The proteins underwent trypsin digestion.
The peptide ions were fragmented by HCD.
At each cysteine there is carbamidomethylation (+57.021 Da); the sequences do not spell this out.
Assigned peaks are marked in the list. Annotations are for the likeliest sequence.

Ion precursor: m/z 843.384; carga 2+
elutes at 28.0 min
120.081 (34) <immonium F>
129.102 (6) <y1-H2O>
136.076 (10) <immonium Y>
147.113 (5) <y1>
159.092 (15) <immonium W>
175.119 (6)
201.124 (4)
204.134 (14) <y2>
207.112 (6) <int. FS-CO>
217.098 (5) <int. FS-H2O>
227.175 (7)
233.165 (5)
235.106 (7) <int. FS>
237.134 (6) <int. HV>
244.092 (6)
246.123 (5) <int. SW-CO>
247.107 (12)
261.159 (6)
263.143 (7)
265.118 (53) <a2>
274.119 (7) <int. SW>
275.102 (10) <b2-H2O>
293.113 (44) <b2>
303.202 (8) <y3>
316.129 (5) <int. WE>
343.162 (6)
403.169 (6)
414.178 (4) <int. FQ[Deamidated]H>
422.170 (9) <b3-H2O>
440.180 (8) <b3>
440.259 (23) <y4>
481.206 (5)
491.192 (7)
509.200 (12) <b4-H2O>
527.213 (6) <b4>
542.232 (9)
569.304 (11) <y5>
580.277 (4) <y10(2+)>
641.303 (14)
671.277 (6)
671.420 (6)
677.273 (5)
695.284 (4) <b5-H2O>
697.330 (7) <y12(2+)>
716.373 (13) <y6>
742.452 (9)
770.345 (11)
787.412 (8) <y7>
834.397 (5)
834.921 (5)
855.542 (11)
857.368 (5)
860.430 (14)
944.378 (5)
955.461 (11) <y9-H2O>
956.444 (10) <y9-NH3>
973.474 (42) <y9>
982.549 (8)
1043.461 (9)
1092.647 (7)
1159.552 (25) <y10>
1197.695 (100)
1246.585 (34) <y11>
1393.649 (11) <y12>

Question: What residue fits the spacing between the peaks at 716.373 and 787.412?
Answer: The observed gap, 71.039, agrees with the residue mass of alanine (A), 71.037.

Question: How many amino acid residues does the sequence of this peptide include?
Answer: Length: 14 residues.

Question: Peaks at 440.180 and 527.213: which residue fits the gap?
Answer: It works out to 87.033, which fits serine (S) (residue mass 87.032).

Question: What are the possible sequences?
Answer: EYFSWEGAFQ[Deamidated]HVGK
Match confidence: 99%

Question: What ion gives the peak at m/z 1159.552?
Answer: The peak at m/z 1159.552 belongs to y10, i.e. the last 10 residues (WEGAFQHVGK), charge 1+.

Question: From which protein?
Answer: Elongation factor 1-gamma (EEF1G, P26641), residues 415 to 428.